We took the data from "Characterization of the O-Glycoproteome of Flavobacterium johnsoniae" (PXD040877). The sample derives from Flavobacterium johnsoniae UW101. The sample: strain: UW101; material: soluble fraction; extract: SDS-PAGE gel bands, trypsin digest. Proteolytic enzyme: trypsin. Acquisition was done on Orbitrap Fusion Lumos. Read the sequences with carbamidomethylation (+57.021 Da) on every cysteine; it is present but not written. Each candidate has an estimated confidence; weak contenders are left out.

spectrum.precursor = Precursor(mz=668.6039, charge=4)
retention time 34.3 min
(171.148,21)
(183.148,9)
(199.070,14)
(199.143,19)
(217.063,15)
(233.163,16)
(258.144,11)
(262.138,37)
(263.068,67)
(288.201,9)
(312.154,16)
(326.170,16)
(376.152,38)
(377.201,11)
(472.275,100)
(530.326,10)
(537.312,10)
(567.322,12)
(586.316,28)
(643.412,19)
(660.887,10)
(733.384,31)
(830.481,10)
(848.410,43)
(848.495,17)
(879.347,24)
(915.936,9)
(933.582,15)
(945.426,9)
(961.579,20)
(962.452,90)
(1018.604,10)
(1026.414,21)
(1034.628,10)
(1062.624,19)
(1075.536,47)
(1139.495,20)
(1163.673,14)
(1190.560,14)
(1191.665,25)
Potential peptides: not identified
Measured neutral mass: 2670.386 Da